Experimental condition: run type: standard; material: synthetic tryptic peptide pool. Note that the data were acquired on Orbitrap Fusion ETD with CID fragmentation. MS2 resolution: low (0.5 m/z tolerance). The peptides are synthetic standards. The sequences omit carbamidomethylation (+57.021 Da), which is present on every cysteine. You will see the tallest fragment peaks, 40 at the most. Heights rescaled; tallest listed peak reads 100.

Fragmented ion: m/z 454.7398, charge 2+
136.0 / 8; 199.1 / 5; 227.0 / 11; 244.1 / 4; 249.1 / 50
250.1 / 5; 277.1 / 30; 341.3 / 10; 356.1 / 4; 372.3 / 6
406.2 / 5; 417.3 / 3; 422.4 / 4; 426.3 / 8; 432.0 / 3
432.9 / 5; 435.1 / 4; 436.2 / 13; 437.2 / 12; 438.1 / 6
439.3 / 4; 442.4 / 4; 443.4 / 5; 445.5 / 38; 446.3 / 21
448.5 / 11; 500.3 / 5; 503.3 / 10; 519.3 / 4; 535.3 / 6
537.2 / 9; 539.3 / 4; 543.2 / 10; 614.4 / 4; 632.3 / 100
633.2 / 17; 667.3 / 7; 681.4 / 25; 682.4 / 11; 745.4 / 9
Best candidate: YLEELNK
Certainty: 99%
Formula: C41H65N9O14
Calculated mass: 907.4651 Da
Precursor mass error: -0.1 ppm
Matched intensity: 55%
Precursor neutral mass: 907.465 Da
Residues the ladder does not order: L5-K7
Fragment assignments:
244.1: y2-NH3
249.1: a2
277.1: b2
406.2: b3
445.5: p-H2O^2+
503.3: y4
535.3: b4
614.4: y5-H2O
632.3: y5
633.2: y5 isotope
745.4: y6